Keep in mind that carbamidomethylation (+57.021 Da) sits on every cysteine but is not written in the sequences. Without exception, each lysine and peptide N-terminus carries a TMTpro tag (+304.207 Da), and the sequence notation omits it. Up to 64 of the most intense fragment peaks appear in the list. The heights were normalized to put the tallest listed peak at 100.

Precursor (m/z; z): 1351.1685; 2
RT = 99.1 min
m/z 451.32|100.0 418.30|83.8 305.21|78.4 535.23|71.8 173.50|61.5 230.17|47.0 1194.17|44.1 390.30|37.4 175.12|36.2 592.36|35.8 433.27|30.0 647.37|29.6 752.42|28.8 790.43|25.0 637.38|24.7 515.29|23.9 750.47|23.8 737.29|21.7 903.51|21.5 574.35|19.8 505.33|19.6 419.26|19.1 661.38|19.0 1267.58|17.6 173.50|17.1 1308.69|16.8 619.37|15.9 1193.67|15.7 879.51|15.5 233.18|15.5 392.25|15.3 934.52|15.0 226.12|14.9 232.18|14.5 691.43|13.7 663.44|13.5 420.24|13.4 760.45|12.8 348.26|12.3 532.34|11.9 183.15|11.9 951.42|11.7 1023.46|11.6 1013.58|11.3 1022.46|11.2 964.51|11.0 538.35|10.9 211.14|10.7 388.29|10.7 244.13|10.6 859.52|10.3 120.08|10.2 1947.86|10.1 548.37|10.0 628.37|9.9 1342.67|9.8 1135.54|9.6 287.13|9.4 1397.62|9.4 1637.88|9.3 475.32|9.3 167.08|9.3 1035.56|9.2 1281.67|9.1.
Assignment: LSSVGGETSLAEMIATLSDACER
Match probability: 0.99
PTMs: only the fixed ones
Theoretical neutral mass: 2700.3271 Da
Intensity explained: 38%
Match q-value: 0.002
Protein match: Kinase D-interacting substrate of 220 kDa (Kidins220, Q9EQG6)
Residues: 605-627
Stretches of unproven order: G5-E7, S9-M13, T16-L17, S18-D19, A20-E22
Identified fragments:
y1+ 175.12
int. SVG-H2O 226.12
int. SVG 244.13
y2-NH3+ 287.13
tag ion 305.21
a1+ 390.30
b1+ 418.30
b2+ 505.33
y4+ 535.23
b3-H2O+ 574.35
b3+ 592.36
a4+ 663.44
b4+ 691.43
y6+ 737.29
b7+ 934.52
y8+ 951.42
y9+ 1022.46
y9+ iso1 1023.46
b8+ 1035.56
y10+ 1135.54

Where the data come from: Species sampled: Rattus norvegicus. Sample details: material: whole brain. Proteins were proteolysed with trypsin. Instrument used: Orbitrap Fusion. Fragmentation used: HCD.